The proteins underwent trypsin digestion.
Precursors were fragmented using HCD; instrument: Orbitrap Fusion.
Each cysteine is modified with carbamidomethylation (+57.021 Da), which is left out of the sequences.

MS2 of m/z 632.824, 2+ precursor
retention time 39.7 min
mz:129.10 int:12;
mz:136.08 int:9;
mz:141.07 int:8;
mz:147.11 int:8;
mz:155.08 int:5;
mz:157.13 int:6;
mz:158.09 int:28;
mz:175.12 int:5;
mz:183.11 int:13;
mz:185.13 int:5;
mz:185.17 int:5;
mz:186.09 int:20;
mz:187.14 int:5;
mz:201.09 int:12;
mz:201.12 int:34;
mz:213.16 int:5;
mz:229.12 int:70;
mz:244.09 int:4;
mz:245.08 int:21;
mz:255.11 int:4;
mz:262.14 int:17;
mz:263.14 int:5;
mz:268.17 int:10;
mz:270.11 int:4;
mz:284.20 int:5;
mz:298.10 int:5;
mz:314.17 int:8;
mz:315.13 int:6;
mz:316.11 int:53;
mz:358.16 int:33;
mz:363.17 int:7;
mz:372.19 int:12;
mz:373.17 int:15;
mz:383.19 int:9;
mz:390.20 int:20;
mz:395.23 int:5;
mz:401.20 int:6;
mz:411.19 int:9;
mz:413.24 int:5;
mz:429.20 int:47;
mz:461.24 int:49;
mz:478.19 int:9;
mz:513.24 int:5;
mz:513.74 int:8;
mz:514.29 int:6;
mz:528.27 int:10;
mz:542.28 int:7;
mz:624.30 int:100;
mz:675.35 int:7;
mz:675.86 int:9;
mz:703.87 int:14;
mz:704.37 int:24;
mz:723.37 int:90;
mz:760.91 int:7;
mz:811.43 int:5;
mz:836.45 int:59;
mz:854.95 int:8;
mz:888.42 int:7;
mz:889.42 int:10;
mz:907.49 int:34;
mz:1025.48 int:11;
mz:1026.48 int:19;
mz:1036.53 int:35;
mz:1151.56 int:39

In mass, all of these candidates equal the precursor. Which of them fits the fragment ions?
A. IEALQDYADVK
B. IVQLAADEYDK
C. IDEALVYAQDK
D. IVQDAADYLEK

It's C: IDEALVYAQDK.

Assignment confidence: 99%
Assignments: {"y1-H2O": 129.10, "immonium Y": 136.08, "y1": 147.11, "internal-AL-CO": 157.13, "internal-AL": 185.13, "internal-LV-CO": 185.17, "internal-EA": 201.09, "a2": 201.12, "internal-LV": 213.16, "b2": 229.12, "internal-QD": 244.09, "internal-DE": 245.08, "y2": 262.14, "internal-VY": 263.14, "internal-ALV": 284.20, "internal-DEA-H2O": 298.10, "internal-EAL": 314.17, "internal-AQD": 315.13, "internal-DEA": 316.11, "b3": 358.16, "internal-YAQ": 363.17, "y3-H2O": 372.19, "y3-NH3": 373.17, "y3": 390.20, "a4": 401.20, "b4-H2O": 411.19, "internal-EALV": 413.24, "b4": 429.20, "y4": 461.24, "internal-YAQD": 478.19, "a5": 514.29, "b5": 542.28, "y5": 624.30, "y6": 723.37, "y7": 836.45, "y8": 907.49, "y9": 1036.53, "y10": 1151.56}